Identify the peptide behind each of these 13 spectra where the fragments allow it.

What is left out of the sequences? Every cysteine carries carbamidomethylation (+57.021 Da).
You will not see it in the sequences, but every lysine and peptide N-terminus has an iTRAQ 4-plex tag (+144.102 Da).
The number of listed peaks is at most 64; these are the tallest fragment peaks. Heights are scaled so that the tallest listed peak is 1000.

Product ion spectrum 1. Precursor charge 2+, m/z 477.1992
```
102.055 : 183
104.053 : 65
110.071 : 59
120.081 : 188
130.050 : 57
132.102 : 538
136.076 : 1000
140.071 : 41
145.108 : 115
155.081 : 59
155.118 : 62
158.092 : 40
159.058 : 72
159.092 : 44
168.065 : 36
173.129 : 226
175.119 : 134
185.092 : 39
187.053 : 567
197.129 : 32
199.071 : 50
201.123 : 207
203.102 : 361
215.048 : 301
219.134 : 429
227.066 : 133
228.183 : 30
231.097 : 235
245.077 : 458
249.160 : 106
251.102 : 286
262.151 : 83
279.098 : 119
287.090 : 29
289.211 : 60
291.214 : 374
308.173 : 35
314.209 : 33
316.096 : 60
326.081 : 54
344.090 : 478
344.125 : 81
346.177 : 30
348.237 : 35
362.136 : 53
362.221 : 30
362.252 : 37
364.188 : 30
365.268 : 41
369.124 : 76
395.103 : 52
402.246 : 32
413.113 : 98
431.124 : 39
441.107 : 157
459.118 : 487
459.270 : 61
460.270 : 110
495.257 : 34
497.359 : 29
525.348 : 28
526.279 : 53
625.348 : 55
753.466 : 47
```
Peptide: no peptide assigned
Precursor neutral mass: 952.384 Da

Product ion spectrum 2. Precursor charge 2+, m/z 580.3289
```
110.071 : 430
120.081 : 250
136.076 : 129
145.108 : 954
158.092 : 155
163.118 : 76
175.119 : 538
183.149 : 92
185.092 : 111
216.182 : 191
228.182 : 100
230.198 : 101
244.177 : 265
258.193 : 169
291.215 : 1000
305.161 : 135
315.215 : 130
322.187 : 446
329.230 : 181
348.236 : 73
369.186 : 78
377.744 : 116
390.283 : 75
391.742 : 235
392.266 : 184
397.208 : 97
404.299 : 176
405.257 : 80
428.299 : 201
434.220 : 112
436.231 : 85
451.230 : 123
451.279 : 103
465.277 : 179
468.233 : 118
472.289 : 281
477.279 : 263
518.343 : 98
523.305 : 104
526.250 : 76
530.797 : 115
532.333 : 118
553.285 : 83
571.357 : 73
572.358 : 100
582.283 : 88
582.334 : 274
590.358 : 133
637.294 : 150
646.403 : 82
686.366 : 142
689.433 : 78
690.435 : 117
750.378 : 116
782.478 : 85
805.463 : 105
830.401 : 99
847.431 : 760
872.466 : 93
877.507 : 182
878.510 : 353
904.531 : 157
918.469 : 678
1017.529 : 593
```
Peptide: unidentified
Precursor neutral mass: 1158.643 Da

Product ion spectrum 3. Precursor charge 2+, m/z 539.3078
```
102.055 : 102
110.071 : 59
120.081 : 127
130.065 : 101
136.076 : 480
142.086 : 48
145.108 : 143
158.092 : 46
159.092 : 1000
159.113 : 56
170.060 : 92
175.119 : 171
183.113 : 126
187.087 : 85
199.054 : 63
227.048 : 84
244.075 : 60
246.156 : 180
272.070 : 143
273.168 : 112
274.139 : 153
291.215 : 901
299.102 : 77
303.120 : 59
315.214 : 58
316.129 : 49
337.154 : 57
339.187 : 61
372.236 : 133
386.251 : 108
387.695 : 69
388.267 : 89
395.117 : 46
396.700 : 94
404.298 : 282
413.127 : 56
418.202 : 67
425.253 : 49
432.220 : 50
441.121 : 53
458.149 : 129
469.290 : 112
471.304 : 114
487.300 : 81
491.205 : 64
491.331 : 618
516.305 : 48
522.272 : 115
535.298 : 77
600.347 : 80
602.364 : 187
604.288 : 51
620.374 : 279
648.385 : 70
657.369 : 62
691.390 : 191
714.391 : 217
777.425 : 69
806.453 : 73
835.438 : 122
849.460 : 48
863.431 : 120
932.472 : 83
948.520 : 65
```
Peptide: unassigned
Precursor neutral mass: 1076.601 Da

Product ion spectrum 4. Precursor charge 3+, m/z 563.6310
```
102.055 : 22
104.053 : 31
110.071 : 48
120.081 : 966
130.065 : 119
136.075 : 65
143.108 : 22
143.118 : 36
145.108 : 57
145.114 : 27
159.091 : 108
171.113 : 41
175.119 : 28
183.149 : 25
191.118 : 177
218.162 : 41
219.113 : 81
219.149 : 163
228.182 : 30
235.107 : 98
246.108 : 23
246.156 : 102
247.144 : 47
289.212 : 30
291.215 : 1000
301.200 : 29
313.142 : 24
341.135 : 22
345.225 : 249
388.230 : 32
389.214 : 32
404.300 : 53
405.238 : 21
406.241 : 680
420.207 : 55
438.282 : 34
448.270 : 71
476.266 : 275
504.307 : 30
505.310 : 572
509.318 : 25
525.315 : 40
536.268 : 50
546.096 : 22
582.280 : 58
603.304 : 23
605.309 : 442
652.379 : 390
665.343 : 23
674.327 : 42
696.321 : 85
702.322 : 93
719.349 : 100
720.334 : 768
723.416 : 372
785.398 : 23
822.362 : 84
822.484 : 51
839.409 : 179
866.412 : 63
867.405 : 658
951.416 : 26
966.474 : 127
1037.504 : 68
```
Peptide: none found
Precursor neutral mass: 1687.871 Da

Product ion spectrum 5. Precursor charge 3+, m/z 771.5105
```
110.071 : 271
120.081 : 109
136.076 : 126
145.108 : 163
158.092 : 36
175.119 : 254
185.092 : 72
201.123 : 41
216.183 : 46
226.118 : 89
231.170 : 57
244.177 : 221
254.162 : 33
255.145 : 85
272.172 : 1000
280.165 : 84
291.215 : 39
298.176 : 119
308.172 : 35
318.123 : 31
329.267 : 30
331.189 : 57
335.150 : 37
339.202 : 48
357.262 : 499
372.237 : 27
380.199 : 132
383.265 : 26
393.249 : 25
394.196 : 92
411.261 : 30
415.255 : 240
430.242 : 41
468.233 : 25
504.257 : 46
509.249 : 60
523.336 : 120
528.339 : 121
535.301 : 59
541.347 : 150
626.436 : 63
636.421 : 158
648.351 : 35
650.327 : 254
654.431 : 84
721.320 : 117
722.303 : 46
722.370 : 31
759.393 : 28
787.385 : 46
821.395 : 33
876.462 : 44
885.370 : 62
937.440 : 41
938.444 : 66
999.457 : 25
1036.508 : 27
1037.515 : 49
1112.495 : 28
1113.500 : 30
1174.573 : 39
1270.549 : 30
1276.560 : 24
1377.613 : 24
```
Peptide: not identified
Precursor neutral mass: 2311.510 Da

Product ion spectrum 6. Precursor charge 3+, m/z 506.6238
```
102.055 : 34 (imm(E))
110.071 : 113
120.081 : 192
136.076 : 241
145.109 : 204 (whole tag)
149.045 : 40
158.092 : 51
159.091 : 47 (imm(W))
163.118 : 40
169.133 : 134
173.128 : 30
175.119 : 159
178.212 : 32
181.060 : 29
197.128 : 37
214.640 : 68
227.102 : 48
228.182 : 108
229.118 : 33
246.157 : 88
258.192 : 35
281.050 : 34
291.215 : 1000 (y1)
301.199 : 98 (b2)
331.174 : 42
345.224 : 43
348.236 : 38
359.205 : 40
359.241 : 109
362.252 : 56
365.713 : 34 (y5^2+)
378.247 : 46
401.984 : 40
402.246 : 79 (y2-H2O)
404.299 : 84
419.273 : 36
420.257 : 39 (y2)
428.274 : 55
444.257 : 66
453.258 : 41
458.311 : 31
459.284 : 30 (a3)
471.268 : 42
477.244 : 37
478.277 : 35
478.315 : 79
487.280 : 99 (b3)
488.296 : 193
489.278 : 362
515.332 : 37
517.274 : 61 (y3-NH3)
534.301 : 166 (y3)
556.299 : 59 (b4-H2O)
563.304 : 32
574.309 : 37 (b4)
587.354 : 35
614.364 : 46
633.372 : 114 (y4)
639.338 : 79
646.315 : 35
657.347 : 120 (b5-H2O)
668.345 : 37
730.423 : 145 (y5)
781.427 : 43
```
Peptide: GVWSTLPVNEK - very strong, 98%
Modified residues: only the fixed ones; Calculated monoisotopic mass: 1516.8493 Da; Matched intensity: 42%; Species: Mus musculus; Precursor neutral mass: 1516.850 Da; Order taken from the database: G1-V2, T5-L6

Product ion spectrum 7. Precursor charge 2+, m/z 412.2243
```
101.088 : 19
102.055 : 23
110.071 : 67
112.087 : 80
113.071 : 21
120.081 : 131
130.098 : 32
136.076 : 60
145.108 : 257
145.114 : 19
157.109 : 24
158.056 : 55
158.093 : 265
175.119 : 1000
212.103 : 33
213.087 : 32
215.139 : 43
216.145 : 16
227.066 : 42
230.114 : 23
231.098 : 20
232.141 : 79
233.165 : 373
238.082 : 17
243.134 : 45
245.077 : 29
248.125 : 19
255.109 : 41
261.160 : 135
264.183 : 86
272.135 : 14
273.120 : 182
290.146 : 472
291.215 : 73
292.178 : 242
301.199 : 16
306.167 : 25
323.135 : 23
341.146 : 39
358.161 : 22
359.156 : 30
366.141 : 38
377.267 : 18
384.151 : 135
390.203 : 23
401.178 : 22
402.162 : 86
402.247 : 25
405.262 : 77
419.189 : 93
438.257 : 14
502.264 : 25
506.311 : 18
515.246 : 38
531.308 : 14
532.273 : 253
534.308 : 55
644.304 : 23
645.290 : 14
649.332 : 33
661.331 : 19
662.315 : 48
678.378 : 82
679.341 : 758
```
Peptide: unassigned
Precursor neutral mass: 822.434 Da

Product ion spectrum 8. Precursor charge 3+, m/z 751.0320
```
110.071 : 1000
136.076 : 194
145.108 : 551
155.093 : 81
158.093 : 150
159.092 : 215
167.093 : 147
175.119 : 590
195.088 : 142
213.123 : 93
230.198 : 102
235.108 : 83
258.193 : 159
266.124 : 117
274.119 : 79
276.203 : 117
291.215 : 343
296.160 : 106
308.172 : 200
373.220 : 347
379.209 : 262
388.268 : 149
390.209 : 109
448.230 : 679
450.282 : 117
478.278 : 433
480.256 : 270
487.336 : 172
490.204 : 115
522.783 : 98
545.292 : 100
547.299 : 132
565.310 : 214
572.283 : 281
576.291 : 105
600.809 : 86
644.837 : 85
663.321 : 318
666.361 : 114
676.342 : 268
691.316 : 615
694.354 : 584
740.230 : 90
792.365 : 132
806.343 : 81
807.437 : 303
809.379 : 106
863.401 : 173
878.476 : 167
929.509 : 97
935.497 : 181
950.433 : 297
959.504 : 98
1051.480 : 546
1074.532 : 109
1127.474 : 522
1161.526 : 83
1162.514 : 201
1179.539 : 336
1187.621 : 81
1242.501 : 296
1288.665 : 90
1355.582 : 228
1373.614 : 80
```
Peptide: no peptide assigned
Precursor neutral mass: 2250.074 Da

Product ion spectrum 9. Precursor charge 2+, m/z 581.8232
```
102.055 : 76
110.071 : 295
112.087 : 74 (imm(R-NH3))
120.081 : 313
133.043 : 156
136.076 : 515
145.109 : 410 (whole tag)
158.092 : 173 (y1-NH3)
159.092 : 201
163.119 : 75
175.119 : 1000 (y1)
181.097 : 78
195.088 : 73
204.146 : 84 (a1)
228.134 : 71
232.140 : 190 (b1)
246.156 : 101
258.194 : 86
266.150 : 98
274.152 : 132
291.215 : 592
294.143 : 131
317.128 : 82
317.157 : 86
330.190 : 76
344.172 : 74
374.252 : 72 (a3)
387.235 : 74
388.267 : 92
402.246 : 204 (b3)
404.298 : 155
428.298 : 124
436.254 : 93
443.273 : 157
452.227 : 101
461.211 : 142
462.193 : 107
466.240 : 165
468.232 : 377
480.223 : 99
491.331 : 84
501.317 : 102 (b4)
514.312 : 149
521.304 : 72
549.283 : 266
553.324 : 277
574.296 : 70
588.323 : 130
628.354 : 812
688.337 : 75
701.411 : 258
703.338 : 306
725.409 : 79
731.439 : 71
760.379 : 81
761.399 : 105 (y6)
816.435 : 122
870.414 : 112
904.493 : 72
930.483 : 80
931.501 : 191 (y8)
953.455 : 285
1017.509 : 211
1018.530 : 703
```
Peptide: SGLVQLMDR - very weak, 20%; else SGIVVSWDR - very weak, 20%
More than one peptide fits the precursor and some of the fragments.
Precursor neutral mass: 1161.632 Da

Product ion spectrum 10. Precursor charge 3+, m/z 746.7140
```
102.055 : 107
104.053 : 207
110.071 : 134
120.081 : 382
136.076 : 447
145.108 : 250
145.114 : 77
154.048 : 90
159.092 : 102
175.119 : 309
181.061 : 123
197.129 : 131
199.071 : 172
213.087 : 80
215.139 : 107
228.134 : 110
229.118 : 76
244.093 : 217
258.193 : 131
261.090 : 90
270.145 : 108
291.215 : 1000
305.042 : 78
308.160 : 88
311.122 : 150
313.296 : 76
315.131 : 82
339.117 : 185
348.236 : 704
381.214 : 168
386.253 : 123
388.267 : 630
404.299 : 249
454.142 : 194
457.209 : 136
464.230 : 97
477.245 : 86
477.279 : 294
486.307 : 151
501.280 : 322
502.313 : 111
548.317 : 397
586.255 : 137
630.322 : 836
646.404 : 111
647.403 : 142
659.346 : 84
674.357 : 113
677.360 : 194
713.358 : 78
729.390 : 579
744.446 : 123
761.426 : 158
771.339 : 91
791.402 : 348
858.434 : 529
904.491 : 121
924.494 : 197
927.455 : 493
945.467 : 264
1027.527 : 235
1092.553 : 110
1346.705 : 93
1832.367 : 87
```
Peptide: none found
Precursor neutral mass: 2237.120 Da

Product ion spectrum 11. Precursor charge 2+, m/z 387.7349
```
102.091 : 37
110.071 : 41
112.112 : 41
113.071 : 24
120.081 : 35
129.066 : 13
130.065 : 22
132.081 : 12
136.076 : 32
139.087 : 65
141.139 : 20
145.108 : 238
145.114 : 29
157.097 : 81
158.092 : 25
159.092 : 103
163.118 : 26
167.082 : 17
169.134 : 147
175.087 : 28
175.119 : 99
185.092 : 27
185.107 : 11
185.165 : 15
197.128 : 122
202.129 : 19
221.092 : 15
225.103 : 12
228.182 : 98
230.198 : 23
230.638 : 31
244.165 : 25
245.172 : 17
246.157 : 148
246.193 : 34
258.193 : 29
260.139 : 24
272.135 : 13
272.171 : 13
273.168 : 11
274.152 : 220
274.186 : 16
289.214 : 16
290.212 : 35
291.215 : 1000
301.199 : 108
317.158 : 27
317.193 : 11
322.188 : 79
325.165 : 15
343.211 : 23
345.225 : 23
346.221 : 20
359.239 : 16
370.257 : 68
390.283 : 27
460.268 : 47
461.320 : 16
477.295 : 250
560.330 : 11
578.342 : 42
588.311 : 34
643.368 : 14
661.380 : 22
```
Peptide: unknown
Precursor neutral mass: 773.455 Da

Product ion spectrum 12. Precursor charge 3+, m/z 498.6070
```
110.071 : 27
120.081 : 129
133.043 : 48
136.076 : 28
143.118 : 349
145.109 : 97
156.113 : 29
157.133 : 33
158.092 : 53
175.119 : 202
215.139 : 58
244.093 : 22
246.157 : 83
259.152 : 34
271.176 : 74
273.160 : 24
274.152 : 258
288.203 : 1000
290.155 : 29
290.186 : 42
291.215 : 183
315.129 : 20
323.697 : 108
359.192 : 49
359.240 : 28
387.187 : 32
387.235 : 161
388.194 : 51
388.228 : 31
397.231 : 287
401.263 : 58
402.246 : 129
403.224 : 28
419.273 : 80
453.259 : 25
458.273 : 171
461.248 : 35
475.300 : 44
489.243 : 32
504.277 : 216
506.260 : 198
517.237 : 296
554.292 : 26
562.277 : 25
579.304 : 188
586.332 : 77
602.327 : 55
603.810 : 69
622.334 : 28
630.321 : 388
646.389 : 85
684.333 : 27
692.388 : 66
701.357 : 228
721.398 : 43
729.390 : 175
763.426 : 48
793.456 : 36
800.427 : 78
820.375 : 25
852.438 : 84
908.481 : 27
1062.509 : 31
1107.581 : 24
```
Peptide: no reliable match
Precursor neutral mass: 1492.799 Da

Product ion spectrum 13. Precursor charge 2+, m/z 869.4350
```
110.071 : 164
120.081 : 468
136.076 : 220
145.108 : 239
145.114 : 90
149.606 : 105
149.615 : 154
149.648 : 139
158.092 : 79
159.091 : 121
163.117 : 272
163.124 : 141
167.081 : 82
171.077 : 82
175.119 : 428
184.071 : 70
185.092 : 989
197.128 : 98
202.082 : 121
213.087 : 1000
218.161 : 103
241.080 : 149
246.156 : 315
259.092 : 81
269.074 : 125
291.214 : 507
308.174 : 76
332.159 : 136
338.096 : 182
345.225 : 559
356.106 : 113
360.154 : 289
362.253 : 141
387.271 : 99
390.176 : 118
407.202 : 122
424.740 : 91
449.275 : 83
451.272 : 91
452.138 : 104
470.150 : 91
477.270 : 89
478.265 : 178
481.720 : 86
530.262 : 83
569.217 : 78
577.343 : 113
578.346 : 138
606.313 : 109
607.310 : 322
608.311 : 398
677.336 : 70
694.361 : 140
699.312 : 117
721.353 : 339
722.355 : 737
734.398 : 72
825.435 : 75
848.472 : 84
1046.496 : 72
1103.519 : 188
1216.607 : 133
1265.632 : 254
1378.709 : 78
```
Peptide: unassigned
Precursor neutral mass: 1736.855 Da

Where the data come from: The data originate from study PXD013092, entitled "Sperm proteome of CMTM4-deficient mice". Taxonomy: Mus musculus. Sample conditions: material: sperm; itraq mix: Cmtm4 knockout and wild type. Protease: trypsin. Data were collected on Q Exactive.